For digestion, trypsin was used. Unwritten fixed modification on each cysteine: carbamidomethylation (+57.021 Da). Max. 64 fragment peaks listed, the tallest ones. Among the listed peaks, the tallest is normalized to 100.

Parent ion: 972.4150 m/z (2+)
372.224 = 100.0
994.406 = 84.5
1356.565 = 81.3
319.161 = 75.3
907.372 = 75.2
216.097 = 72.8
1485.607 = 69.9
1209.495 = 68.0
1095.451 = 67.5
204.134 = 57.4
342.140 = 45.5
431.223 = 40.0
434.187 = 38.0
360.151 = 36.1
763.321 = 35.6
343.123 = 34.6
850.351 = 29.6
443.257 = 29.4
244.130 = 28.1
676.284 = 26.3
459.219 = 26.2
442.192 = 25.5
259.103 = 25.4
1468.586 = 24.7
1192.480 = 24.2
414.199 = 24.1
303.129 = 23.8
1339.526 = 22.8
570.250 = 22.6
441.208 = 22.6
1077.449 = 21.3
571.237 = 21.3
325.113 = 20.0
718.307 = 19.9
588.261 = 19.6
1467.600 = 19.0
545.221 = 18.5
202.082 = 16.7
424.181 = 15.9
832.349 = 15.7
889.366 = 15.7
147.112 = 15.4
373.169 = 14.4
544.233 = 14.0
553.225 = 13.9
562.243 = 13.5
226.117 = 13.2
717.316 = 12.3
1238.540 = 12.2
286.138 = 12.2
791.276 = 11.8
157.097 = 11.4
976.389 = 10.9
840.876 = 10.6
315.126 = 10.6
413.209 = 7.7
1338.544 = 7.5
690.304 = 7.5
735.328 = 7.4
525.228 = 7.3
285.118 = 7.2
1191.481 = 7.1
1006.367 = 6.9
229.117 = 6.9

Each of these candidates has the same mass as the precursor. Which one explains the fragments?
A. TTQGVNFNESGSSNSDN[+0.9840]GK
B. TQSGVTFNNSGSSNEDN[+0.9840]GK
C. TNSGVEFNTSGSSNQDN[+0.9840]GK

Candidate C. Compare the matched b and y ions: 4 for A, 4 for B and 20 for C.

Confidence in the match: secure, 99%
Peaks accounted for: y1 147.112, y2 204.134, y3 319.161, y4 434.187, y5 562.243, y6 676.284, y7 763.321, y8 850.351, y9 907.372, y10 994.406, y11 1095.451, y12 1209.495, y13 1356.565, y14 1485.607, b2 216.097, b3 303.129, b4 360.151, b5 459.219, b6 588.261, b7 735.328, y5-H2O 544.233, y5-NH3 545.221, y9-H2O 889.366, y10-H2O 976.389, y12-H2O 1191.481, y13-H2O 1338.544, y13-NH3 1339.526, y14-H2O 1467.600, y14-NH3 1468.586, b3-H2O 285.118, b4-H2O 342.140, b4-NH3 343.123, b5-H2O 441.208, b5-NH3 442.192, b6-H2O 570.250, b6-NH3 571.237, b7-H2O 717.316, b7-NH3 718.307, b8-NH3 832.349, b11-NH3 1077.449, a5 431.223, int(GV) 157.097, int(NS) 202.082, int(SGV-H2O) 226.117, int(VE) 229.117, int(SGV) 244.130, int(NSG) 259.103, int(GVE) 286.138, int(SGVE) 373.169